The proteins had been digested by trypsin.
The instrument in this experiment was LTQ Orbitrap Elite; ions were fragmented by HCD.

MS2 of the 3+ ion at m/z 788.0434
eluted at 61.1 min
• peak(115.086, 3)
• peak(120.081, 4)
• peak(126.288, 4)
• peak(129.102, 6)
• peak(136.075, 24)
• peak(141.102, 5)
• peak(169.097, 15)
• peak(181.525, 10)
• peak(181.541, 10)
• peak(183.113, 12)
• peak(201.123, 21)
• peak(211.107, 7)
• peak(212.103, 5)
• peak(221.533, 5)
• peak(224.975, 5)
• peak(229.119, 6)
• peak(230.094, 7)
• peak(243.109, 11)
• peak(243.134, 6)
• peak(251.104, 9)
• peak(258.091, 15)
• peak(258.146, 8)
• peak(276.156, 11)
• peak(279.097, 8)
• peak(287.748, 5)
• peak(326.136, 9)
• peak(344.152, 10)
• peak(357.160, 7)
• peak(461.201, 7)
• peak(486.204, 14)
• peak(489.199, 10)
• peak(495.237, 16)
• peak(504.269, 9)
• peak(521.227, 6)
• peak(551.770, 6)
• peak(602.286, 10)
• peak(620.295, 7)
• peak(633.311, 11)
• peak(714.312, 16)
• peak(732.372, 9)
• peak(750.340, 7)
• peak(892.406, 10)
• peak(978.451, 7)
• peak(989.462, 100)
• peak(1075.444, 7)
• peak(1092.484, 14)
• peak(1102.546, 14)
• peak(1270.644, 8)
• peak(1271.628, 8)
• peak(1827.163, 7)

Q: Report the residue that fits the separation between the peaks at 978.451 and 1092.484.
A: Observed 114.033, residue mass 114.043, matched to asparagine (N).

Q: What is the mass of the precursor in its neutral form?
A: That works out to 2361.108 Da: (m/z − 1.00728) × 3.

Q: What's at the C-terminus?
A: Lysine, written K.

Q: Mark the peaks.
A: 276.156 y2 +EK | 504.269 y4 +LD | 633.311 y5 +E | 732.372 y6 +V | 892.406 y7 +C[+57.0215] | 989.462 y8 +P | 495.237 y8^2 | 1102.546 y9 +L | 551.770 y9^2 | 1270.644 y11 +PA | 229.119 b2 +EV | 344.152 b3 +D | 620.295 b5 +YL | 978.451 b8 +ETQ | 1092.484 b9 +N | 129.102 y1-H2O | 258.146 y2-H2O | 211.107 b2-H2O | 326.136 b3-H2O | 489.199 b4-H2O | 602.286 b5-H2O | 1075.444 b9-NH3 | 201.123 a2 | 141.102 internal-PA-CO | 169.097 internal-PA | 212.103 internal-NP | 243.109 internal-QN | 243.134 internal-LE | 251.104 internal-DY-CO | 258.091 internal-PC[+57.0215] | 279.097 internal-DY | 357.160 internal-PC[+57.0215]V | 486.204 internal-PC[+57.0215]VE | 521.227 internal-DYLE | 714.312 internal-PC[+57.0215]VELD | 136.075 Imm-Y

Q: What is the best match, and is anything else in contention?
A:
#1 EVDYLETQNPALPC[+57.0215]VELDEK	99%

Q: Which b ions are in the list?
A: b2, b3, b5, b8 and b9.

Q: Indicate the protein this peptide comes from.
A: Olfactomedin-like protein 3 (Olfml3, Q8BK62), residues 93 to 112.

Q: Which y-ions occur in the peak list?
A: y2, y4, y5, y6, y7, y8, y9 and y11.

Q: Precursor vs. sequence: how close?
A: Expected m/z 788.0421; deviation +1.6 ppm.